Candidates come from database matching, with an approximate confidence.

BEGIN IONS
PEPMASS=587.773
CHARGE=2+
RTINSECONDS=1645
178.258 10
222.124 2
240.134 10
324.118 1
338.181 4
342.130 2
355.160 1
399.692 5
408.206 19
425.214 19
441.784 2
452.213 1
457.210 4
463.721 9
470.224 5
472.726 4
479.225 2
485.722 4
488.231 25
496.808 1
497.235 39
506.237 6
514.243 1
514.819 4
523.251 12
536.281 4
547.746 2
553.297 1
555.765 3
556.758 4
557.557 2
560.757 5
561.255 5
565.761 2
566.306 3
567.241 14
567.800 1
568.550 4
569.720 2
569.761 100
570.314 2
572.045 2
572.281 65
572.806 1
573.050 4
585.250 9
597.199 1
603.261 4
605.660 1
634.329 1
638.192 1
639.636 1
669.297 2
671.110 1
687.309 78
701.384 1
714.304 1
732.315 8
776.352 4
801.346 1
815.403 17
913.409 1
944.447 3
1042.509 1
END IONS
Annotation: 687.309 [y5] | 572.281 [y4] | 497.235 [b8++] | 488.231 [b4] | 408.206 [y6++] | 425.214 [y3] | 815.403 [y6] | 523.251 [y8++] | 463.721 [y7-H2O++] | 585.250 [b5-H2O] | 732.315 [b6-H2O] | 506.237 [internal DFSR] | 399.692 [y6-NH3++] | 470.224 [b4-H2O] | 603.261 [b5] | 338.181 [y2] | 472.726 [y7++] | 944.447 [y7] | 669.297 [y5-H2O] | 342.130 [b3-H2O] | 514.243 [y8-H2O++]
Candidate sequences:
* ETEKDFSRY | secure, 99%
Chemical formula: C51H75N13O19
Matched intensity: 60%
Cleavages seen: 8 of 8
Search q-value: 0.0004
From protein: RNA helicase aquarius (AQR, O60306)
Protein's organism: Homo sapiens
Order not fixed by the main ion series: none

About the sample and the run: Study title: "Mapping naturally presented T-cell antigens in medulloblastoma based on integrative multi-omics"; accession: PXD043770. This sample is of Homo sapiens origin. No protease digestion was performed before the peptides were measured. Spectra were acquired by CID fragmentation; the instrument was Orbitrap Fusion Lumos.